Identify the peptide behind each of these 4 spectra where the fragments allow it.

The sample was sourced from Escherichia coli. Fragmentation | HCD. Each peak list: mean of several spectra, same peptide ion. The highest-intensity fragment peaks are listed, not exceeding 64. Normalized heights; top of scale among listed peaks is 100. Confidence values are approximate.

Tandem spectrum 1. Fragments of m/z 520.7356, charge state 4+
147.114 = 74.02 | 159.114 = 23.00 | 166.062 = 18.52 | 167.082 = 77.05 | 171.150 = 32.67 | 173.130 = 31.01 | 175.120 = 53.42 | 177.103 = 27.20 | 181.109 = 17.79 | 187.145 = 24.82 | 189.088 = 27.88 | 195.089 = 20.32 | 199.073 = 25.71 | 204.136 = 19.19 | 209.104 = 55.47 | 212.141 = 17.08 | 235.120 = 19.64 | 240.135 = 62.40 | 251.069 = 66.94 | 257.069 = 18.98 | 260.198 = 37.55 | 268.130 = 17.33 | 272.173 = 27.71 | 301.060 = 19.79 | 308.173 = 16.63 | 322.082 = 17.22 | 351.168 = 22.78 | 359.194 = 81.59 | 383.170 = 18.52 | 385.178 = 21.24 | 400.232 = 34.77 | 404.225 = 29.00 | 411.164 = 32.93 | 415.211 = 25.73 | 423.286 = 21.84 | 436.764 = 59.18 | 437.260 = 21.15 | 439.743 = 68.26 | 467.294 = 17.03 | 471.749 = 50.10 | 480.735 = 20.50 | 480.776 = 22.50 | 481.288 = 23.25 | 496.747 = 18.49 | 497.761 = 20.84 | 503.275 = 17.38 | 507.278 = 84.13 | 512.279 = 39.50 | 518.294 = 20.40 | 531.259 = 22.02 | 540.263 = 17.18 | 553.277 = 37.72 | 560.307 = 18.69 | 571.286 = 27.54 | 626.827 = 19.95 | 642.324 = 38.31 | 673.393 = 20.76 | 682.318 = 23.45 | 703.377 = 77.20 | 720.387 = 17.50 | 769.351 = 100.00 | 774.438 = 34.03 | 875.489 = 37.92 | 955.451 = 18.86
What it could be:
  MAKHLFT(+79.97)SESVSEGHPDK, uncertain
  MAKHLFTS(+79.97)ESVSEGHPDK, uncertain
Positional isomers that this scan does not fully resolve.
Organism: Escherichia coli
Fragment ions (first sequence):
147.114 = 74.02 y1 | 159.114 = 23.00 ? | 166.062 = 18.52 ? | 167.082 = 77.05 ? | 171.150 = 32.67 ? | 173.130 = 31.01 ? | 175.120 = 53.42 ? | 177.103 = 27.20 ? | 181.109 = 17.79 ? | 187.145 = 24.82 ? | 189.088 = 27.88 ? | 195.089 = 20.32 ? | 199.073 = 25.71 ? | 204.136 = 19.19 ? | 209.104 = 55.47 ? | 212.141 = 17.08 ? | 235.120 = 19.64 ? | 240.135 = 62.40 ? | 251.069 = 66.94 ? | 257.069 = 18.98 ? | 260.198 = 37.55 ? | 268.130 = 17.33 ? | 272.173 = 27.71 ? | 301.060 = 19.79 ? | 308.173 = 16.63 ? | 322.082 = 17.22 ? | 351.168 = 22.78 ? | 359.194 = 81.59 y3 | 383.170 = 18.52 ? | 385.178 = 21.24 y7 2+ | 400.232 = 34.77 ? | 404.225 = 29.00 ? | 411.164 = 32.93 ? | 415.211 = 25.73 ? | 423.286 = 21.84 ? | 436.764 = 59.18 ? | 437.260 = 21.15 ? | 439.743 = 68.26 ? | 467.294 = 17.03 ? | 471.749 = 50.10 ? | 480.735 = 20.50 ? | 480.776 = 22.50 ? | 481.288 = 23.25 ? | 496.747 = 18.49 ? | 497.761 = 20.84 ? | 503.275 = 17.38 ? | 507.278 = 84.13 ? | 512.279 = 39.50 ? | 518.294 = 20.40 ? | 531.259 = 22.02 ? | 540.263 = 17.18 ? | 553.277 = 37.72 y5 | 560.307 = 18.69 ? | 571.286 = 27.54 ? | 626.827 = 19.95 ? | 642.324 = 38.31 ? | 673.393 = 20.76 ? | 682.318 = 23.45 y6 | 703.377 = 77.20 ? | 720.387 = 17.50 ? | 769.351 = 100.00 y7 | 774.438 = 34.03 ? | 875.489 = 37.92 ? | 955.451 = 18.86 y9

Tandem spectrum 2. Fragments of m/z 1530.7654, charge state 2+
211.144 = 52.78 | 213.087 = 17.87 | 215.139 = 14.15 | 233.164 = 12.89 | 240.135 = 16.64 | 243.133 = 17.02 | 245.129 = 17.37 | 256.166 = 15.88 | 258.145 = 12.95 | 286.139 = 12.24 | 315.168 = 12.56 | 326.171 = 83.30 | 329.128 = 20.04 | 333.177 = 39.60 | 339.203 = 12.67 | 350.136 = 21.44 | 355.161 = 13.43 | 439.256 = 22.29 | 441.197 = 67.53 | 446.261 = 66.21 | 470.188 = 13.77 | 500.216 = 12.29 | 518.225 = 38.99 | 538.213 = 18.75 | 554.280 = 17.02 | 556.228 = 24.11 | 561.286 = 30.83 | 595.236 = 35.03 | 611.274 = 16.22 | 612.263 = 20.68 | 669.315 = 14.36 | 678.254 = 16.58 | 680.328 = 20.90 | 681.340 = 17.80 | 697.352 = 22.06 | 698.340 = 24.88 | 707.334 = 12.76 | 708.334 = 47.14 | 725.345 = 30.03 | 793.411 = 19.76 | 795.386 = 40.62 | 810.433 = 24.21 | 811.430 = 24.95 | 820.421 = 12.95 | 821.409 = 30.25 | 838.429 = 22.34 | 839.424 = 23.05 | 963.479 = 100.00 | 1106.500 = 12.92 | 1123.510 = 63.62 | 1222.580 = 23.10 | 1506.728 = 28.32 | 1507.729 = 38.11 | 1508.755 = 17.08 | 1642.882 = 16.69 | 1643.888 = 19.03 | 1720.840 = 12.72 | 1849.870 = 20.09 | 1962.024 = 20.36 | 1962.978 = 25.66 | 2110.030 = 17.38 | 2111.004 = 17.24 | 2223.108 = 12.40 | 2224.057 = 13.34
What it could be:
  LPLDDNGILFIENVGN(+0.98)LVC(+57.02)PASFDLGEK, favoured
  LPLDDNGILFIEN(+0.98)VGNLVC(+57.02)PASFDLGEK, outside chance
Positional isomers that this scan does not fully resolve.
Organism: Escherichia coli
Fragment ions (first sequence):
211.144 = 52.78 b2 | 213.087 = 17.87 ? | 215.139 = 14.15 internal IE-CO | 233.164 = 12.89 ? | 240.135 = 16.64 ? | 243.133 = 17.02 internal IE | 245.129 = 17.37 ? | 256.166 = 15.88 ? | 258.145 = 12.95 y2-H2O | 286.139 = 12.24 internal GN(+0.98)L | 315.168 = 12.56 y3-H2O | 326.171 = 83.30 internal PLD | 329.128 = 20.04 internal C(+57.02)PA | 333.177 = 39.60 y3 | 339.203 = 12.67 ? | 350.136 = 21.44 internal SFD | 355.161 = 13.43 ? | 439.256 = 22.29 b4 | 441.197 = 67.53 internal PLDD | 446.261 = 66.21 y4 | 470.188 = 13.77 ? | 500.216 = 12.29 ? | 518.225 = 38.99 internal PASFD | 538.213 = 18.75 ? | 554.280 = 17.02 b5 | 556.228 = 24.11 ? | 561.286 = 30.83 y5 | 595.236 = 35.03 ? | 611.274 = 16.22 ? | 612.263 = 20.68 internal PLDDNG | 669.315 = 14.36 ? | 678.254 = 16.58 ? | 680.328 = 20.90 ? | 681.340 = 17.80 ? | 697.352 = 22.06 a7 | 698.340 = 24.88 ? | 707.334 = 12.76 b7-H2O | 708.334 = 47.14 ? | 725.345 = 30.03 b7 | 793.411 = 19.76 ? | 795.386 = 40.62 y7 | 810.433 = 24.21 a8 | 811.430 = 24.95 a8 iso1 | 820.421 = 12.95 b8-H2O | 821.409 = 30.25 b8-NH3 | 838.429 = 22.34 b8 | 839.424 = 23.05 b8 iso1 | 963.479 = 100.00 y9 | 1106.500 = 12.92 y10-NH3 | 1123.510 = 63.62 y10 | 1222.580 = 23.10 y11 | 1506.728 = 28.32 ? | 1507.729 = 38.11 y14 | 1508.755 = 17.08 y14 iso1 | 1642.882 = 16.69 ? | 1643.888 = 19.03 ? | 1720.840 = 12.72 y16 | 1849.870 = 20.09 y17 | 1962.024 = 20.36 ? | 1962.978 = 25.66 y18 | 2110.030 = 17.38 y19 | 2111.004 = 17.24 y19 iso1 | 2223.108 = 12.40 y20 | 2224.057 = 13.34 ?

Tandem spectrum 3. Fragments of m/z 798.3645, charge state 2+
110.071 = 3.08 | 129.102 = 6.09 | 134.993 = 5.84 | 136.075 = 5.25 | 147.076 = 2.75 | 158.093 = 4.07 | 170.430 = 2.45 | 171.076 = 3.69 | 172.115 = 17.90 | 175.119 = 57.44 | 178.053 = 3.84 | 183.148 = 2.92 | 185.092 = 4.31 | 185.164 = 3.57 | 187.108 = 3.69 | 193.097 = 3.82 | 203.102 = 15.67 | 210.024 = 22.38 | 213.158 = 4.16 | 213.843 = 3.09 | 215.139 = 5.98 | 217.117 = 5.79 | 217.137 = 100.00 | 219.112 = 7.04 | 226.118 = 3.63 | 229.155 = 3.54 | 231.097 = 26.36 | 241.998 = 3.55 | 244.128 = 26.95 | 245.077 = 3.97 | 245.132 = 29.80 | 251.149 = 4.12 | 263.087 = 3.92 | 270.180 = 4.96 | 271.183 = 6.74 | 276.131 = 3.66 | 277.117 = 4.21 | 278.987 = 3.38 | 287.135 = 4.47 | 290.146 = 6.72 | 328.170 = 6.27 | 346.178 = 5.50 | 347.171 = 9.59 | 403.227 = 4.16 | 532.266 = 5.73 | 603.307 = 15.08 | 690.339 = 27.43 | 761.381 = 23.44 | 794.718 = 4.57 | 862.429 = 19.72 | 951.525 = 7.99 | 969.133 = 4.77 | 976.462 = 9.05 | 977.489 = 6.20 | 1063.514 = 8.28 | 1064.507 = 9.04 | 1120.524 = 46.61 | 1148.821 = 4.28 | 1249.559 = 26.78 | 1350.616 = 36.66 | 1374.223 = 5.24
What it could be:
  MITEGSN(+0.98)TASAEIDR, secure
Organism: Escherichia coli
Fragment ions:
110.071 = 3.08 ? | 129.102 = 6.09 ? | 134.993 = 5.84 ? | 136.075 = 5.25 ? | 147.076 = 2.75 ? | 158.093 = 4.07 y1-NH3 | 170.430 = 2.45 ? | 171.076 = 3.69 ? | 172.115 = 17.90 ? | 175.119 = 57.44 y1 | 178.053 = 3.84 ? | 183.148 = 2.92 ? | 185.092 = 4.31 ? | 185.164 = 3.57 ? | 187.108 = 3.69 ? | 193.097 = 3.82 ? | 203.102 = 15.67 internal TE-CO | 210.024 = 22.38 ? | 213.158 = 4.16 ? | 213.843 = 3.09 ? | 215.139 = 5.98 internal IT | 217.117 = 5.79 ? | 217.137 = 100.00 a2 | 219.112 = 7.04 ? | 226.118 = 3.63 ? | 229.155 = 3.54 ? | 231.097 = 26.36 internal TE | 241.998 = 3.55 ? | 244.128 = 26.95 ? | 245.077 = 3.97 ? | 245.132 = 29.80 b2 | 251.149 = 4.12 ? | 263.087 = 3.92 ? | 270.180 = 4.96 ? | 271.183 = 6.74 ? | 276.131 = 3.66 ? | 277.117 = 4.21 ? | 278.987 = 3.38 ? | 287.135 = 4.47 ? | 290.146 = 6.72 y2 | 328.170 = 6.27 b3-H2O | 346.178 = 5.50 b3 | 347.171 = 9.59 ? | 403.227 = 4.16 y3 | 532.266 = 5.73 y4 | 603.307 = 15.08 y5 | 690.339 = 27.43 y6 | 761.381 = 23.44 y7 | 794.718 = 4.57 ? | 862.429 = 19.72 y8 | 951.525 = 7.99 ? | 969.133 = 4.77 ? | 976.462 = 9.05 ? | 977.489 = 6.20 ? | 1063.514 = 8.28 ? | 1064.507 = 9.04 y10 | 1120.524 = 46.61 ? | 1148.821 = 4.28 ? | 1249.559 = 26.78 ? | 1350.616 = 36.66 ? | 1374.223 = 5.24 ?

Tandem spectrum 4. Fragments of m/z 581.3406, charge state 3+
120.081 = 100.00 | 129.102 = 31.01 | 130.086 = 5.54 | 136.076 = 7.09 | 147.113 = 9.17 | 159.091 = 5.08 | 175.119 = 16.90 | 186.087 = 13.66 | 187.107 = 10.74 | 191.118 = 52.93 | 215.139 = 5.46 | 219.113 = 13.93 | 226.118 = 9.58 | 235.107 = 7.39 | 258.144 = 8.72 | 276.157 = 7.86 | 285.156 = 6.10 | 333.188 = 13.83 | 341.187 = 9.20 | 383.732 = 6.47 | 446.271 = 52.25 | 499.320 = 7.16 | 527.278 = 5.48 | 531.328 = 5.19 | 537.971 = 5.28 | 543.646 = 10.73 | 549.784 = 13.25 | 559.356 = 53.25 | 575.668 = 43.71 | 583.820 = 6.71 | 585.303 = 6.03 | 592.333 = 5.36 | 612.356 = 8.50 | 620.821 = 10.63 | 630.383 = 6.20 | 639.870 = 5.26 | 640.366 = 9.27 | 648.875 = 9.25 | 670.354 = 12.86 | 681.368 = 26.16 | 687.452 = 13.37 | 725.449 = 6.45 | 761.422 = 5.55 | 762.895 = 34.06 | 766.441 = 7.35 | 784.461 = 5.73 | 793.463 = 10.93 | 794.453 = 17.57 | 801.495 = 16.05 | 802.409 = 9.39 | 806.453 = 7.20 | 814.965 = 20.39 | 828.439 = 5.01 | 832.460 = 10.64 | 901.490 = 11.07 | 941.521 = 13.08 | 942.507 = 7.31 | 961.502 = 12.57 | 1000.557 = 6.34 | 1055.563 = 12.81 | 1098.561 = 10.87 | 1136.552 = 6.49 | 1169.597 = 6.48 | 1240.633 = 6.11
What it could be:
  LPARQDLFNKLLASR, secure
Organism: Escherichia coli
Fragment ions:
120.081 = 100.00 immonium F | 129.102 = 31.01 ? | 130.086 = 5.54 ? | 136.076 = 7.09 ? | 147.113 = 9.17 ? | 159.091 = 5.08 ? | 175.119 = 16.90 y1 | 186.087 = 13.66 ? | 187.107 = 10.74 ? | 191.118 = 52.93 ? | 215.139 = 5.46 ? | 219.113 = 13.93 ? | 226.118 = 9.58 ? | 235.107 = 7.39 ? | 258.144 = 8.72 ? | 276.157 = 7.86 ? | 285.156 = 6.10 ? | 333.188 = 13.83 y3 | 341.187 = 9.20 b6 2+ | 383.732 = 6.47 ? | 446.271 = 52.25 y4 | 499.320 = 7.16 ? | 527.278 = 5.48 ? | 531.328 = 5.19 y9 2+ | 537.971 = 5.28 ? | 543.646 = 10.73 y14 3+ | 549.784 = 13.25 ? | 559.356 = 53.25 y5 | 575.668 = 43.71 parent-NH3 3+ | 583.820 = 6.71 b10-NH3 2+ | 585.303 = 6.03 ? | 592.333 = 5.36 b10 2+ | 612.356 = 8.50 ? | 620.821 = 10.63 ? | 630.383 = 6.20 ? | 639.870 = 5.26 b11-H2O 2+ | 640.366 = 9.27 b11-NH3 2+ | 648.875 = 9.25 b11 2+ | 670.354 = 12.86 ? | 681.368 = 26.16 b6 | 687.452 = 13.37 y6 | 725.449 = 6.45 ? | 761.422 = 5.55 ? | 762.895 = 34.06 ? | 766.441 = 7.35 y13 2+ | 784.461 = 5.73 ? | 793.463 = 10.93 ? | 794.453 = 17.57 b7 | 801.495 = 16.05 y7 | 802.409 = 9.39 ? | 806.453 = 7.20 y14-NH3 2+ | 814.965 = 20.39 y14 2+ | 828.439 = 5.01 ? | 832.460 = 10.64 ? | 901.490 = 11.07 ? | 941.521 = 13.08 b8 | 942.507 = 7.31 ? | 961.502 = 12.57 ? | 1000.557 = 6.34 ? | 1055.563 = 12.81 b9 | 1098.561 = 10.87 ? | 1136.552 = 6.49 ? | 1169.597 = 6.48 ? | 1240.633 = 6.11 ?